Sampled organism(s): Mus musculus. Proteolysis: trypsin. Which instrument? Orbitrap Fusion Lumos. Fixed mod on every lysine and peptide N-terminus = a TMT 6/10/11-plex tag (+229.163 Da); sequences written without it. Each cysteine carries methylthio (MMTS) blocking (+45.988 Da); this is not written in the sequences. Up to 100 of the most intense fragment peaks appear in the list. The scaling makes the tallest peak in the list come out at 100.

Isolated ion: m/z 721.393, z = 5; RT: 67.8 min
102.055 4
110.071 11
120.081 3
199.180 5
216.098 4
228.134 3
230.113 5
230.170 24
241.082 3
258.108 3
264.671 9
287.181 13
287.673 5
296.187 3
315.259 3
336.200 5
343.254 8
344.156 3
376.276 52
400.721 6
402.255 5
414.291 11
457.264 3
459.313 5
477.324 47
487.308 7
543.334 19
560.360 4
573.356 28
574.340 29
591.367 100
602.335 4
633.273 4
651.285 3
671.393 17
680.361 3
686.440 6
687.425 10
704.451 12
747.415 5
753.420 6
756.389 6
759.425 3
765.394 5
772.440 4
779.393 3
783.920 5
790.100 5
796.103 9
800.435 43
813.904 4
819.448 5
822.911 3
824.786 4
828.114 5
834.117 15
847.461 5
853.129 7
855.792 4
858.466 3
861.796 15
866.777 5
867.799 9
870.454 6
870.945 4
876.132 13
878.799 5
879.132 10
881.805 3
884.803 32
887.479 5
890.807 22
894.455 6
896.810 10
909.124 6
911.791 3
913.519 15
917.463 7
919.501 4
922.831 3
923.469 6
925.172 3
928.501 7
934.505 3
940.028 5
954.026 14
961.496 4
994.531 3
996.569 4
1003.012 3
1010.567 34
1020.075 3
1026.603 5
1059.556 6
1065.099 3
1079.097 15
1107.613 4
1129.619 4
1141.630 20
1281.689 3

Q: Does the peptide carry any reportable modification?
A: Yes, list phosphorylation on S10.

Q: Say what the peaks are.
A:
- y1 +K, 376.276
- y2 +T, 477.324
- y3 +N, 591.367
- y3²⁺, 296.187
- y4 +I, 704.451
- b1 +I, 343.254
- b2 +A, 414.291
- b3 +E, 543.334
- b4 +Q, 671.393
- b5 +E, 800.435
- b6 +L, 913.519
- b7 +L, 1026.603
- b8 +D, 1141.630
- b15²⁺, 1003.012
- b16²⁺ +L, 1059.556
- b20³⁺, 866.777
- y2-H2O, 459.313
- y3-H2O, 573.356
- y3-NH3, 574.340
- y3-H2O²⁺, 287.181
- y3-NH3²⁺, 287.673
- y4-H2O, 686.440
- y4-NH3, 687.425
- b10-H3PO4, 1281.689
- b12-H3PO4²⁺, 783.920
- b15-H3PO4²⁺, 954.026
- b16-H3PO4²⁺, 1010.567
- b17-H3PO4²⁺, 1079.097
- b18-H3PO4²⁺, 1129.619
- a1, 315.259
- a5, 772.440
- int NT, 216.098
- int VQ, 228.134
- int TQ, 230.113
- int EQ, 258.108
- int TQN, 344.156
- imm. E, 102.055
- imm. H, 110.071
- intact tag, 230.170

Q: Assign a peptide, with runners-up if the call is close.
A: IAEQELLDAS(ph)ERVQLLHTQNTSLINTK (confidence 99%)

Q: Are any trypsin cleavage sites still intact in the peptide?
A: Missed sites: 1, after R12.

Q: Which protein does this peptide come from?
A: Myosin-2 (Myh2, G3UW82), residues 1708 to 1734 (other genes whose proteins hold it: 2).

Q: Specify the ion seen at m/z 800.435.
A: The peak at m/z 800.435 belongs to b5, i.e. the first 5 residues (IAEQE), charge 1+.